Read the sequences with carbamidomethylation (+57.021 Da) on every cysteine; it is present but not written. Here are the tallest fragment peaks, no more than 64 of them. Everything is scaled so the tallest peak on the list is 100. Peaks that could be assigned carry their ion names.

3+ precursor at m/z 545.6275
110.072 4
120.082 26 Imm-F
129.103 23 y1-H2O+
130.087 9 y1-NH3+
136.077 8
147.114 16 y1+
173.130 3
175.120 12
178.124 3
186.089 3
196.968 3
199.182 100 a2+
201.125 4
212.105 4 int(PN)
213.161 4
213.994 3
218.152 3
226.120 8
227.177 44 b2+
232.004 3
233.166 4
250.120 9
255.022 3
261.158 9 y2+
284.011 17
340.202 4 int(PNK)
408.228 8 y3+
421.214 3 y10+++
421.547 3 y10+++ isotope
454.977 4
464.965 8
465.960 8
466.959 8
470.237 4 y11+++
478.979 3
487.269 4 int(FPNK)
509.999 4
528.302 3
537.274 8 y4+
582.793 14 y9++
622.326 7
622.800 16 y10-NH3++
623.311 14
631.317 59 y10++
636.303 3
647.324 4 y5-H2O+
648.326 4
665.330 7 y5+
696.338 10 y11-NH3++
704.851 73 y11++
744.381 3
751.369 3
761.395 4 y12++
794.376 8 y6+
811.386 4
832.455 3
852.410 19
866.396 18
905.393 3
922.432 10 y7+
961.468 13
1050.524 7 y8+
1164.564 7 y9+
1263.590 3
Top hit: IIFPNKQEQEFNK
Confidence in the match: very strong
Lower-ranked matches: none
Modifications: none
Formula: C75H115N19O22
Backbone bonds with an ion: 12 of 12
From protein: DNA polymerase epsilon catalytic subunit A (POLE, Q07864)
Residues: 514-526
Order taken from the database: none

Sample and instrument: Organism of origin: Homo sapiens. The data were collected using HCD fragmentation.